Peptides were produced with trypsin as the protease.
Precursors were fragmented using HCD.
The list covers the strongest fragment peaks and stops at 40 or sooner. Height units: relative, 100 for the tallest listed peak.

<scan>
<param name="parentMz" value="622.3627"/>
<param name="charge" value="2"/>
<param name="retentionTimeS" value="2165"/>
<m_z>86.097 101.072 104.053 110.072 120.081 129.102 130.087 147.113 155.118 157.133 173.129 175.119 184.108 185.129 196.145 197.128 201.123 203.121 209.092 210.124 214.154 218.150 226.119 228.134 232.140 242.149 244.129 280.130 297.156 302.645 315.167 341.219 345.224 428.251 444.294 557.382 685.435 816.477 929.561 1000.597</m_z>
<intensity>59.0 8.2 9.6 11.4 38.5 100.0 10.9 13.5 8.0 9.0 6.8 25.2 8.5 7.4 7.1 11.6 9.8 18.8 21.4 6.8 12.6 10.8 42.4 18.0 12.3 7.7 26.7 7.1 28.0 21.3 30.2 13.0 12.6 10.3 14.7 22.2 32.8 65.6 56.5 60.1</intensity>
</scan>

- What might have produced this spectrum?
  DKALMQLVLGR 99%

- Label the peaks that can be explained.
  y7+ (816.48); y9+ (1000.60); imm(L/I) (86.10); y8+ (929.56); b2-H2O+ (226.12); y6+ (685.44); b3+ (315.17); b3-H2O+ (297.16); b2+ (244.13); y1+ (175.12); y5+ (557.38); y4+ (444.29); internal QLV (341.22); y3+ (345.22); internal QL-CO (214.15); y2+ (232.14); b4+ (428.25); imm(M) (104.05); internal AL-CO (157.13); imm(Q) (101.07); internal QL (242.15); internal AL (185.13)

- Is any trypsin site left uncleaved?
  The sequence shows 1: after K2.